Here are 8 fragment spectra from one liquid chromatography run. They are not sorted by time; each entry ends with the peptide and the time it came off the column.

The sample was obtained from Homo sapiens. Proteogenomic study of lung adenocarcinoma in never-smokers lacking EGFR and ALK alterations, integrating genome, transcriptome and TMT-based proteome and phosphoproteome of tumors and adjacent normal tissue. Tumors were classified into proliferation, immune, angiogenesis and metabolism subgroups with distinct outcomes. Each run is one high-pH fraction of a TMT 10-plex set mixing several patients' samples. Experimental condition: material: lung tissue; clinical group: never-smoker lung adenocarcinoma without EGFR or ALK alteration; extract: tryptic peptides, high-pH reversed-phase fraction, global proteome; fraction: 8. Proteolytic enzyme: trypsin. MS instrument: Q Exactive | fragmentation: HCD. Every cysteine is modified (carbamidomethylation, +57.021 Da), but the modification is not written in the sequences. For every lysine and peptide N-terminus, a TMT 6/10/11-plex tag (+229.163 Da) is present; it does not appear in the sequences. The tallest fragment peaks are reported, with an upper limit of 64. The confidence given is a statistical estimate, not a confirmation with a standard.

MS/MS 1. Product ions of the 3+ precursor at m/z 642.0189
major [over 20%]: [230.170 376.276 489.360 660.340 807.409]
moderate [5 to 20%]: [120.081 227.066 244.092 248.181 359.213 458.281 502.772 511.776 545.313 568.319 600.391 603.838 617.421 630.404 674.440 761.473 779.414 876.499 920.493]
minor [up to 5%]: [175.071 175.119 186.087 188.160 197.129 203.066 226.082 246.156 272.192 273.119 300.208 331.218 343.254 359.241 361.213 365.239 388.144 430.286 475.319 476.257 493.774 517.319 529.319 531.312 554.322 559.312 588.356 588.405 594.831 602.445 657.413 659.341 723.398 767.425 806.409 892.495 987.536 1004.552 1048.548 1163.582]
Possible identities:
- EVSDFIQDSGQIK 99%
What each peak is: b4 660.340, b5 807.409, y1 376.276, whole tag 230.170, y2 489.360, imm(F) 120.081, b6 920.493, a5 779.414, y4 674.440, y5 761.473, y6 876.499, b2 458.281, b1 359.213, internal-QD 244.092, b3 545.313, y3 617.421, y3-NH3 600.391, a3 517.319, internal-GQ 186.087, y7-NH3 987.536, a6 892.495, y4-NH3 657.413, a2 430.286, y7-H2O 2+ 493.774, a1 331.218, b7 1048.548, b8 1163.582, internal-SGQ 273.119, internal-SD-CO 175.071, internal-SD 203.066, y7 1004.552, internal-QDSG 388.144
Retention time: 153.3 min

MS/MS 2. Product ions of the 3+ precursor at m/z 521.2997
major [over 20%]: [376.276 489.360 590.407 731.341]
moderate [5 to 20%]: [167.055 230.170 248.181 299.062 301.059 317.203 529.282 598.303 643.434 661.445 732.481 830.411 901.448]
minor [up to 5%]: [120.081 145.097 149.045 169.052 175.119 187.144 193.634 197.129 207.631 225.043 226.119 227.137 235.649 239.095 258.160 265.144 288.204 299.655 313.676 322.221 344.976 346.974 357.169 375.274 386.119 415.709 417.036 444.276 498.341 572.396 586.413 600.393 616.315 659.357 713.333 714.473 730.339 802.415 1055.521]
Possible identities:
- SPDSDVAATLK 99%
What each peak is: b5 731.341, y1 376.276, y2 489.360, y3 590.407, whole tag 230.170, b6 830.411, y4 661.445, b1 317.203, b3 529.282, b7 901.448, y5 732.481, b4-H2O 598.303, y4-H2O 643.434, b4 616.315, y5-H2O 714.473, a6 802.415, b5-H2O 713.333, b9-H2O 1055.521, y3-H2O 572.396, y4-H2O 2+ 322.221
Retention time: 126.7 min

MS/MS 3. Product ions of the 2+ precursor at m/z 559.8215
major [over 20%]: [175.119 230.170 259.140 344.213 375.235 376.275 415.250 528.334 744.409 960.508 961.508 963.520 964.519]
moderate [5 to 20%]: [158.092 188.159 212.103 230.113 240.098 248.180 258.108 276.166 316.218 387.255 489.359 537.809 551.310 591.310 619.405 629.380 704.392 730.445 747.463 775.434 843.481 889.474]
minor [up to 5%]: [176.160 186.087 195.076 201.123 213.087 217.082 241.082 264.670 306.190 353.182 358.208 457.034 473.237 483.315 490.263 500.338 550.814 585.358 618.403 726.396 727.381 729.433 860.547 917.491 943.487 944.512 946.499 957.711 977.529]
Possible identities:
- NAITDVTR 99%
What each peak is: b5 744.409, y3 375.235, y1 175.119, whole tag 230.170, b2 415.250, b1 344.213, b3 528.334, y2-NH3 259.140, y1-NH3 158.092, y7 775.434, b6 843.481, b4 629.380, a2 387.255, y5 591.310, precursor-NH3 2+ 551.310, y6 704.392, y2 276.166, a1 316.218, a3 500.338, y3-NH3 358.208, internal-TD 217.082, precursor-H2O 2+ 550.814, y4-NH3 473.237, y4 490.263, internal-VT 201.123, b5-H2O 726.396, b5-NH3 727.381
Retention time: 102.1 min

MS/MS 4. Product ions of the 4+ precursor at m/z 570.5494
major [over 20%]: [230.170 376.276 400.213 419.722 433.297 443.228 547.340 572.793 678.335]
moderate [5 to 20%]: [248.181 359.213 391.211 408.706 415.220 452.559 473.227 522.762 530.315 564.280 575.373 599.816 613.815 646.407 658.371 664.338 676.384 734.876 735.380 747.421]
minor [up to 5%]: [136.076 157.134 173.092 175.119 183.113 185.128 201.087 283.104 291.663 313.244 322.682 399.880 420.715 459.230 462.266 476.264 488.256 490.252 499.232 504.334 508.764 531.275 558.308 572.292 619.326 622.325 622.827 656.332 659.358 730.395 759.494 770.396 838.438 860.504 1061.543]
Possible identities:
- EERGDEVM[+15.9949]VELAENGK 90%
What each peak is: y3 547.340, y2 433.297, whole tag 230.170, y1 376.276, y4 676.384, b6 2+ 473.227, b5 2+ 408.706, y5 747.421, y3-NH3 530.315, b7 2+ 522.762, y4-H2O 658.371, b1 359.213, y4-NH3 659.358, y5-NH3 730.395, y6 860.504, b3 2+ 322.682, b2 488.256
Retention time: 104.2 min

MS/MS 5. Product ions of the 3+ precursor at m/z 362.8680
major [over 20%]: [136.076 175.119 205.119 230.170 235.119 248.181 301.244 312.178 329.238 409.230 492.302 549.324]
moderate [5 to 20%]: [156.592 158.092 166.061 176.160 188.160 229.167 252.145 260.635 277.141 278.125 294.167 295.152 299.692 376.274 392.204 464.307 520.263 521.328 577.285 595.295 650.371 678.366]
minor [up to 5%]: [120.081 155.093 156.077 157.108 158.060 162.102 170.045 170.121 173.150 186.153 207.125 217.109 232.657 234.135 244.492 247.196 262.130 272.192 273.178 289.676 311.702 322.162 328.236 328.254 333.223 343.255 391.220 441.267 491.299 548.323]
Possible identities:
- VYGEPHR 99%
What each peak is: whole tag 230.170, b1 329.238, y1 175.119, b3 549.324, y3 409.230, b2 492.302, a1 301.244, y2 312.178, imm(Y) 136.076, internal-PH 235.119, y3 2+ 205.119, a4 650.371, y2-NH3 295.152, a2 464.307, b4 678.366, y1-NH3 158.092, y5-H2O 577.285, y3-NH3 392.204, a3 521.328, y5 595.295, y4-H2O 520.263, y2-H2O 294.167, y4-H2O 2+ 260.635, y2 2+ 156.592, y1-H2O 157.108, internal-PH-CO 207.125, y3-H2O 391.220
Retention time: 79.4 min

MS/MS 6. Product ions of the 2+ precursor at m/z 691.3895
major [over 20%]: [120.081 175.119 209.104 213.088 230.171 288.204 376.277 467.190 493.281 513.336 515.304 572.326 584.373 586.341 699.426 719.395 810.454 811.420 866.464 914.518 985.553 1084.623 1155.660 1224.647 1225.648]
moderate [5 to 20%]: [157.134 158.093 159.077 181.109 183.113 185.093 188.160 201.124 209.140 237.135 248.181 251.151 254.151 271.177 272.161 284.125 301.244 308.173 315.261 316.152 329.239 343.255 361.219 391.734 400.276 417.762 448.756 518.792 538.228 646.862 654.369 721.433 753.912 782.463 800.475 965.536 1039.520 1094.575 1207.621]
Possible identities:
- LNDFFVEIR 99%
What each peak is: whole tag 230.171, y2 288.204, b3 572.326, y1 175.119, b5 866.464, b4 719.395, imm(F) 120.081, y6 810.454, b1 343.255, y1-NH3 158.093, a1 315.261, b7 1094.575, b6 965.536, y8 1039.520, y2-NH3 271.177
Retention time: 169.2 min

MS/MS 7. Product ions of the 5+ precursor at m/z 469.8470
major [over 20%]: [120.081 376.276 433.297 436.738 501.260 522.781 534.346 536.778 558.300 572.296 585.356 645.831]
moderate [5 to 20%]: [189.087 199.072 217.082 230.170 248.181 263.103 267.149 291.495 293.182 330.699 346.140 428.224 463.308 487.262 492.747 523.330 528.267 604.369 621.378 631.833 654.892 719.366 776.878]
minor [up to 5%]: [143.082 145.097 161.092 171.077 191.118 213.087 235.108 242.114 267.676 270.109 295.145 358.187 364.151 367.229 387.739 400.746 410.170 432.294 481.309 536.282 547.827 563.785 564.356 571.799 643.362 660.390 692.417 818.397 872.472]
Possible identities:
- HRHPDEAAFFDTASTGK 99%
What each peak is: imm(F) 120.081, y2 433.297, b8 2+ 572.296, b7 2+ 536.778, b5 2+ 436.738, b6 2+ 501.260, b9 2+ 645.831, y1 376.276, y3 534.346, whole tag 230.170, y4 621.378, b11 2+ 776.878, internal-FD 263.103, internal-DT-H2O 199.072, internal-FDT-H2O 346.140, b3 2+ 330.699, internal-FF-CO 267.149, internal-ST 189.087, b5 3+ 291.495, b10 2+ 719.366, b6-NH3 2+ 492.747, b5-NH3 2+ 428.224, internal-DT 217.082, b2 523.330, b7-NH3 2+ 528.267, b12-H2O 2+ 818.397, b8-NH3 2+ 563.785, internal-FDT 364.151, internal-FD-CO 235.108, internal-ST-H2O 171.077, internal-PD 213.087, b1 367.229, b3-NH3 643.362, b5 872.472, internal-ST-CO 161.092, internal-AA 143.082, y3 2+ 267.676, b3 660.390, y5 692.417, internal-FF 295.145, internal-FFD 410.170, b7 3+ 358.187
Retention time: 103.3 min

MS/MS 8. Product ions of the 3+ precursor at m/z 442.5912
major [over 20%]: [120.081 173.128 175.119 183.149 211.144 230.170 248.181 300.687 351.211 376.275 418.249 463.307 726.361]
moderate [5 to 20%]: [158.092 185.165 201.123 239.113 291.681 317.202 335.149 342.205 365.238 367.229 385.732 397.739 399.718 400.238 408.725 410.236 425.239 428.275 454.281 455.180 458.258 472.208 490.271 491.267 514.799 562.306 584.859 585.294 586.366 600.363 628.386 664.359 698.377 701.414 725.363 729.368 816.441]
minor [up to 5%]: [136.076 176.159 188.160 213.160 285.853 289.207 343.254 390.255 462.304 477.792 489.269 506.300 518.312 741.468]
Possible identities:
- STPLLIHCR 99%
What each peak is: whole tag 230.170, y1 175.119, b2 418.249, b4 628.386, y3 472.208, y4 585.294, y1-NH3 158.092, y2 335.149, y5 698.377, b1 317.202, y3-NH3 455.180, b2-H2O 400.238, a2 390.255, b5 741.468, a1 289.207
Retention time: 105.4 min